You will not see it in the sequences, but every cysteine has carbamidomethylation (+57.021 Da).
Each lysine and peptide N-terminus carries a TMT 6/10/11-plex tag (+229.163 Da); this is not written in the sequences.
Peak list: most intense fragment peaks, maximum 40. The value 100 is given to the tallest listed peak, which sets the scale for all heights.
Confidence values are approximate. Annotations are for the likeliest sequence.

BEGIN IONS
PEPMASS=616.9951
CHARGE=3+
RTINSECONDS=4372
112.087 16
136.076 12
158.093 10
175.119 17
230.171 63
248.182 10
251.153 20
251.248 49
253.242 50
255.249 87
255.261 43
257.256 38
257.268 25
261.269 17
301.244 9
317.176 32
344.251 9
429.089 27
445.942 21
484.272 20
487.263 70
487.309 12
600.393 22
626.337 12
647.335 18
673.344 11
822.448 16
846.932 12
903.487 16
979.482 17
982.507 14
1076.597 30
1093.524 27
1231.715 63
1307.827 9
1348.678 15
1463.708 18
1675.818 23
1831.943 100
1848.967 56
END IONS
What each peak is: y1 +R at 175.119 | y5 at 487.263 | y11 at 1348.678 | y12 +D at 1463.708 | b2++ +RD at 251.153 | b5 +YWE at 979.482 | b6 +N at 1093.524 | y1-NH3 at 158.093 | y6-NH3 at 626.337 | y9-NH3 at 982.507 | b2-NH3 at 484.272 | b3-NH3 at 647.335 | b8-NH3++ at 673.344 | precursor at 1848.967 | immonium R-NH3 at 112.087 | immonium Y at 136.076 | tag ion at 230.171
Match: RDYWENIRPASGR
Est. probability: 99%
Alternatives: none
Chemical formula: C78[13C]4H126N25[15N]O23 | Calculated mass: 1847.9594 Da | Precursor error: +2.2 ppm | Backbone bonds with an ion: 6 of 12 | Order taken from the database: Y3-E5, I7-R8, P9-G12

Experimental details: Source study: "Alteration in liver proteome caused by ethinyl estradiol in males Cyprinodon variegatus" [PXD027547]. organism=Cyprinodon variegatus. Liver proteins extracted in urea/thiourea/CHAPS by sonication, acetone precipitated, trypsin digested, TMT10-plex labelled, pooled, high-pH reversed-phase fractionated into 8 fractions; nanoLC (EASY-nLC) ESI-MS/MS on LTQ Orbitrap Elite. Experimental condition: run type: fraction series; material: liver; sex: male; TMT mix: 5 ethinyl estradiol 100 ng/L pools and 5 solvent control (DMSO) pools; time: 7 days exposure. Enzymatic digestion was performed using trypsin. The data come from LTQ Orbitrap Elite.